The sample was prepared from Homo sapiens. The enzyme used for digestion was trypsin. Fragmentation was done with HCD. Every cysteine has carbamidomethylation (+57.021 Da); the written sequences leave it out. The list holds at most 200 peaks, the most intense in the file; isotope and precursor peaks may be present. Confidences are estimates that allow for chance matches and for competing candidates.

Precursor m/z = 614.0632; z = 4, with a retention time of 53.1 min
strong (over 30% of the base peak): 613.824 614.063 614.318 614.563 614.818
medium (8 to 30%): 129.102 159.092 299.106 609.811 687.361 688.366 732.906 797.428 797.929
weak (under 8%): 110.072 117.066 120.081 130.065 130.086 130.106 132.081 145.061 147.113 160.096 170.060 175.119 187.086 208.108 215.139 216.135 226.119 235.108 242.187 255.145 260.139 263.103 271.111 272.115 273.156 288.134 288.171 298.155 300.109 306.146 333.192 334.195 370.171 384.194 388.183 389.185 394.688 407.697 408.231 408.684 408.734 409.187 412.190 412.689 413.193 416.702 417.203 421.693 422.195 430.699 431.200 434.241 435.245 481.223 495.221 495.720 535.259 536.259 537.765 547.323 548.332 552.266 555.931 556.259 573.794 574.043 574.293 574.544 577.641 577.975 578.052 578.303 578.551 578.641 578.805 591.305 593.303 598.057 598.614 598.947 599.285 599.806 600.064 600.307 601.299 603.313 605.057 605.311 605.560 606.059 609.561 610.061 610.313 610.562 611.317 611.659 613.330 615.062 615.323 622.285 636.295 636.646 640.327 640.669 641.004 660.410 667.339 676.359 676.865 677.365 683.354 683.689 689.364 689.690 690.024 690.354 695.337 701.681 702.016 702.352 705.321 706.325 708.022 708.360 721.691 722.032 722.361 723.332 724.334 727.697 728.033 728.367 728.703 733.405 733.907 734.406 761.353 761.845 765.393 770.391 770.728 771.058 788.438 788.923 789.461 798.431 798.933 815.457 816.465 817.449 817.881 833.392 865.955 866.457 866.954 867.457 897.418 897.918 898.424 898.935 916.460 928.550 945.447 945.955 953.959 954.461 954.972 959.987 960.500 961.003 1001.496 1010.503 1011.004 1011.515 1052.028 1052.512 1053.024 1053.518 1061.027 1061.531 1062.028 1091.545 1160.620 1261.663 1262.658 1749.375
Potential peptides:
1. GSKDFSTHEIFRMEQLLTWK - almost certain, 99%
Theoretical neutral mass: 2452.2209 Da
Species: Homo sapiens
Order taken from the database: F11-E14
Ion assignments:
p++++ isotope: 614.318
p++++ 2nd isotope: 614.563
p++++ 3rd isotope: 614.818
p++++: 614.063
y_1-H2O: 129.102
y_12++ isotope: 797.929
immonium W: 159.092
p-NH3++++: 609.811
y_12++: 797.428
y_11++: 732.906
y_17+++ isotope: 728.033
y_11++ isotope: 733.405
p-NH3++++ isotope: 610.061
b_4: 388.183
y_17+++: 727.697
y_2: 333.192
y_12++ 2nd isotope: 798.431
b_9++: 495.221
y_1: 147.113
y_17+++ 2nd isotope: 728.367
immonium H: 110.072
b_8++: 430.699
y_1-NH3: 130.086
y_18++++ isotope: 578.303
p-H2O++++: 609.561
y_13+++ isotope: 577.975
y_13+++: 577.641
y_3: 434.241
p-NH3++++ 2nd isotope: 610.313
b_16++ isotope: 954.461
y_11++ 2nd isotope: 733.907
b_9++ isotope: 495.720
y_18++++ 2nd isotope: 578.551
b_7: 723.332
b_18-NH3++: 1052.512
y_10++: 676.359
y_10++ isotope: 676.865
y_18+++ isotope: 770.728
b_16++: 953.959
y_17+++ 3rd isotope: 728.703
y_12++ 3rd isotope: 798.933
y_13++ isotope: 866.457
b_8-H2O++: 421.693
b_17++ isotope: 1011.004
internal FS: 235.108
y_4: 547.323
y_18+++: 770.391
b_15++ isotope: 897.918
b_3-H2O: 255.145
y_13++: 865.955
y_10++ 2nd isotope: 677.365
b_8++ isotope: 431.200
b_18++ isotope: 1061.531
b_4-H2O: 370.171
b_18-H2O++: 1052.028
y_18+++ 2nd isotope: 771.058
y_18++++: 578.052
b_18++: 1061.027
b_15++: 897.418
b_7-H2O: 705.321
y_11++ 3rd isotope: 734.406
y_13++ 2nd isotope: 866.954
y_19++++: 599.806
b_18++ 2nd isotope: 1062.028
immonium W isotope: 160.096
immonium F: 120.081
b_17++: 1010.503
y_5: 660.410
internal TW: 288.134
b_15++ 2nd isotope: 898.424
b_3: 273.156
p-NH3++++ 3rd isotope: 610.562
y_1-H2O isotope: 130.106
a_2: 117.066
y_15+++: 640.327
internal SK: 216.135
y_3 isotope: 435.245
internal DF: 263.103
b_6: 622.285
b_2: 145.061
b_14++: 833.392
b_7 isotope: 724.334
y_2 isotope: 334.195
b_8-H2O++ isotope: 422.195
b_4 isotope: 389.185
a_7: 695.337
b_14+++: 555.931
y_18++++ 3rd isotope: 578.805
y_13++ 3rd isotope: 867.457
y_4 isotope: 548.332
internal TW-CO: 260.139
b_16-NH3++ isotope: 945.955
b_15+++: 598.614
b_7-H2O isotope: 706.325
b_17-H2O++: 1001.496
b_16-NH3++: 945.447
internal LT: 215.139